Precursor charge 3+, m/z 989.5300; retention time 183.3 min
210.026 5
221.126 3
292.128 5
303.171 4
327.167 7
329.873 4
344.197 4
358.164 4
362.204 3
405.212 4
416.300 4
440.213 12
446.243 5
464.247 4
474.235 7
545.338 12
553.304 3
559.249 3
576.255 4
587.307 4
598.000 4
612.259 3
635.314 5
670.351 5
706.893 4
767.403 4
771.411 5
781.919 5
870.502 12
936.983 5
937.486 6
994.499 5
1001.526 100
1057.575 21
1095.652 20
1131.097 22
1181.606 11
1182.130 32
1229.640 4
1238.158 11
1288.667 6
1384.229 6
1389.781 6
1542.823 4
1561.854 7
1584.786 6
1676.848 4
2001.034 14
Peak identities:
int. SGF	292.128
b4-H2O	327.167
int. FLT-H2O	344.197
int. FLT	362.204
int. ISGF	405.212
y3	416.300
int. PNLD	440.213
b5-H2O	474.235
y4	545.338
b6-H2O	587.307
int. PNLDGD	612.259
y7	870.502
y18^2+	1057.575
y9	1095.652
y19^2+	1131.097
y20^2+	1181.606
y21-NH3^2+	1229.640
y21^2+	1238.158
y11	1389.781
y13	1561.854
y14	1676.848
y17	2001.034
Call: SISGFLTFIPNLDGDFFPKPLDELRK
Confidence in the match: good
Runners-up: n/a
Modified residues: none
Intensity explained: 45%
Source protein: Esterase cest-33 (cest-33, Q07085)
Taxon: Caenorhabditis elegans

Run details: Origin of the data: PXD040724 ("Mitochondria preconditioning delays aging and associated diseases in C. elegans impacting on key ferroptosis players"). The material is from Caenorhabditis elegans. Sample conditions: material: whole worms; extract: tryptic digest of worm lysate. Proteins were cut into peptides with trypsin. Spectrometer: Q Exactive.